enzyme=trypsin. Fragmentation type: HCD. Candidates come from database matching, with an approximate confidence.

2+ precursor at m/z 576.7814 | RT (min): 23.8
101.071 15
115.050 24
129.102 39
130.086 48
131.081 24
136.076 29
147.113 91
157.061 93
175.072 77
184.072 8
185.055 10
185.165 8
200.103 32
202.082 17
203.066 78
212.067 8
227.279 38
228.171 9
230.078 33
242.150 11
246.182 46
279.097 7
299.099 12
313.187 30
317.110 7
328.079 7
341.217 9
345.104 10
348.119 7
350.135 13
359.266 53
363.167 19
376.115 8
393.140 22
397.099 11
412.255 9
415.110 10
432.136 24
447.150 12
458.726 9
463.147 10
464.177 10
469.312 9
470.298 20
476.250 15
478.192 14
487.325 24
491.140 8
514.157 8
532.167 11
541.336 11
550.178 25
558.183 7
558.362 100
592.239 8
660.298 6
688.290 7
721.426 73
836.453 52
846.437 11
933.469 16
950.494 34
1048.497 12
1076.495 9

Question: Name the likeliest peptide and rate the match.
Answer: {"SDNDYAQLVK": "99%"}

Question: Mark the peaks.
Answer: imm Q = 101.07, y1-H2O = 129.10, y1-NH3 = 130.09, imm Y = 136.08, y1 = 147.11, a2 = 175.07, b2-H2O = 185.06, int(AQ) = 200.10, int(DN-CO) = 202.08, b2 = 203.07, y2-H2O = 228.17, int(DN) = 230.08, int(QL) = 242.15, y2 = 246.18, int(DY) = 279.10, b3-H2O = 299.10, int(AQL) = 313.19, b3 = 317.11, int(QLV) = 341.22, int(DND) = 345.10, int(DYA) = 350.14, y3 = 359.27, int(YAQ) = 363.17, int(NDY) = 393.14, int(AQLV) = 412.26, b4-NH3 = 415.11, b4 = 432.14, int(NDYA) = 464.18, y4-H2O = 469.31, y4-NH3 = 470.30, int(YAQL) = 476.25, int(DYAQ) = 478.19, y4 = 487.33, y5-NH3 = 541.34, y5 = 558.36, y6 = 721.43, y7 = 836.45, y8-NH3 = 933.47, y8 = 950.49, y9-NH3 = 1048.50

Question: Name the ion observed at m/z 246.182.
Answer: It is y2 at m/z 246.182: the last 2 residues (VK), charge 1+.

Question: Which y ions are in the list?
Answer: y1, y2, y3, y4, y5, y6, y7 and y8.

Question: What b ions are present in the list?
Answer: b2, b3 and b4.

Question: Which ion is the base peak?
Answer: Assignment for m/z 558.362: y5, i.e. the last 5 residues (AQLVK), charge 1+.